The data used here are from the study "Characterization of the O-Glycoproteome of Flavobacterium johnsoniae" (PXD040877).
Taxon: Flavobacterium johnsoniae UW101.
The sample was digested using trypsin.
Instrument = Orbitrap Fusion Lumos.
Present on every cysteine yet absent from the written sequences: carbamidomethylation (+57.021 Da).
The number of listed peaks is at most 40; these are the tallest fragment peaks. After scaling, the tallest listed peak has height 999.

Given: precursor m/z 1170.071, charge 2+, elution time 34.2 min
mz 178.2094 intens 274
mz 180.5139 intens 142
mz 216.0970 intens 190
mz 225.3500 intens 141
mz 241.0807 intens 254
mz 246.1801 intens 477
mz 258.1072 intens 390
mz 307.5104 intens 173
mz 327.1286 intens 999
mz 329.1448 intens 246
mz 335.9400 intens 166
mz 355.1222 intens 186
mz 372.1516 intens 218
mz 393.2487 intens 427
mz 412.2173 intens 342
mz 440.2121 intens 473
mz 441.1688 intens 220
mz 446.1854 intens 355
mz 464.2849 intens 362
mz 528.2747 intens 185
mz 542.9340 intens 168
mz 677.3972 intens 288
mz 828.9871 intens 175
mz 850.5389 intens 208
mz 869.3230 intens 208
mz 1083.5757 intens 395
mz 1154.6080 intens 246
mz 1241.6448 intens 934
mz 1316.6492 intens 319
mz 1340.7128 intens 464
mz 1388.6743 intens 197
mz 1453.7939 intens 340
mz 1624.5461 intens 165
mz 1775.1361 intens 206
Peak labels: {"y2": 246.1801, "y3": 393.2487, "y4": 464.2849, "y6": 677.3972, "y9": 1083.5757, "y10": 1154.6080, "y11": 1241.6448, "y12": 1340.7128, "y13": 1453.7939, "b4": 446.1854, "b8-NH3": 869.3230, "int. SQ": 216.0970, "int. QE": 258.1072, "int. PND": 327.1286, "int. DNV": 329.1448, "int. QEN": 372.1516, "int. PNDI": 440.2121, "int. NPND": 441.1688}
Match: TSQENPNDIVSAYKDNVAFVK
Conf.: 99%
Modified residues: none | Molecular formula: C102H159N27O36 | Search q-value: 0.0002 | Stretches of unproven order: T1-E4, N5-D8, Y13-D15, N16-V17, V20-K21